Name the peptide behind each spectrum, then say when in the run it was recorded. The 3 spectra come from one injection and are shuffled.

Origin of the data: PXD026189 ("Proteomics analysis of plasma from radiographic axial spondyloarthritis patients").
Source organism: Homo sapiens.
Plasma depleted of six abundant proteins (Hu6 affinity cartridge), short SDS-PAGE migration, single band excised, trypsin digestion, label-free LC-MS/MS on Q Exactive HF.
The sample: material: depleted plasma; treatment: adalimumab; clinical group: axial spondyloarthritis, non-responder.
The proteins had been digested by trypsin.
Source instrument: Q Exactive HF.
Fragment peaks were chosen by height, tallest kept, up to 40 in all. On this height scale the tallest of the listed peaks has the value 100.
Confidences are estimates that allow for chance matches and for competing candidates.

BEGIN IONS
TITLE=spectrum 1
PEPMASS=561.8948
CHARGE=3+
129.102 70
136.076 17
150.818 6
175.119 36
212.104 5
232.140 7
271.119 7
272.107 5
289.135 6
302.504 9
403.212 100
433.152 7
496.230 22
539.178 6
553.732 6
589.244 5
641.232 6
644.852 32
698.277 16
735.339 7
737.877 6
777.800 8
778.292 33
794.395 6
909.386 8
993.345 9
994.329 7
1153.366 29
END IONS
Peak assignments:
175.119	y1+ +R
403.212	y3+ +PM
496.230	y8++
553.732	y9++ +D
698.277	y11++ +C[Carbamidomethyl]E
778.292	y12++ +C[Carbamidomethyl]
289.135	b2+ +KC[Carbamidomethyl]
641.232	b10++
271.119	b2-H2O+
272.107	b2-NH3+
Candidates, best first: {"KC[Carbamidomethyl]C[Carbamidomethyl]EDGMREN[Deamidated]PMR": 0.95}
tR = 15.8 min

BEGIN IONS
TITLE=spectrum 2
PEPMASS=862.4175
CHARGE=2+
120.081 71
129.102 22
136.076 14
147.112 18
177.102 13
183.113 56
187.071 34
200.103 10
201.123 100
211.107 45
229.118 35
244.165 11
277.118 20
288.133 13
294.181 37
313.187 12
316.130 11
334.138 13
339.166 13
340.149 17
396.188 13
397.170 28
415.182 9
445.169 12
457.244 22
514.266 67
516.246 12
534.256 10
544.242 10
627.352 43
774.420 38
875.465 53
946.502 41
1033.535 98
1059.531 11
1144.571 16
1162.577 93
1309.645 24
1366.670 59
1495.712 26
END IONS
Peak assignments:
147.112	y1+ +K
294.181	y2+ +F
457.244	y3+ +Y
514.266	y4+ +G
627.352	y5+ +L
774.420	y6+ +F
875.465	y7+ +T
946.502	y8+ +A
1033.535	y9+ +S
1162.577	y10+ +E
1309.645	y11+ +F
1366.670	y12+ +G
1495.712	y13+ +Q[Deamidated]
229.118	b2+ +EV
415.182	b4+ +Q[Deamidated]G
129.102	y1-H2O+
1144.571	y10-H2O+
211.107	b2-H2O+
340.149	b3-H2O+
397.170	b4-H2O+
544.242	b5-H2O+
201.123	a2+
187.071	int. Q[Deamidated]G
277.118	int. FE
334.138	int. Q[Deamidated]GF
120.081	immonium F
136.076	immonium Y
Candidates, best first: {"EVQ[Deamidated]GFESATFLGYFK": 0.90, "EVQGFESATFLGYFK isolated at M+1": 0.10}
The 1 Da shift has two readings: isotope or deamidation.
tR = 83.8 min

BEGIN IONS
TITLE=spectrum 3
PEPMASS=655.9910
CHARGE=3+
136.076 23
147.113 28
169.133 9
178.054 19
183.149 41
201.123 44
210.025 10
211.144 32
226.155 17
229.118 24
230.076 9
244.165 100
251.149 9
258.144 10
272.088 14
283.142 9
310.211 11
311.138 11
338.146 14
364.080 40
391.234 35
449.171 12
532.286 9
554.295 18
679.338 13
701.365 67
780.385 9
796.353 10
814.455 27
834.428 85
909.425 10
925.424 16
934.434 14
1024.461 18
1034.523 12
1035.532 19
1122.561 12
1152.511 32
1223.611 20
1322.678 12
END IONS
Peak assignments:
147.113	y1+ +K
244.165	y2+ +P
391.234	y3+ +F
554.295	y4+ +Y
701.365	y5+ +F
814.455	y6+ +I
229.118	b2+ +VQ[Deamidated]
679.338	b6+
780.385	b7+ +T
909.425	b8+ +E
1024.461	b9+ +D
1152.511	b10+ +Q
226.155	y2-H2O+
925.424	y15-NH3++
201.123	a2+
251.149	int. HL
283.142	int. FY-CO
311.138	int. FY
338.146	int. EAH
136.076	immonium Y
Candidates, best first: {"VQ[Deamidated]EAHLTEDQIFYFPK": 0.98}
tR = 69.4 min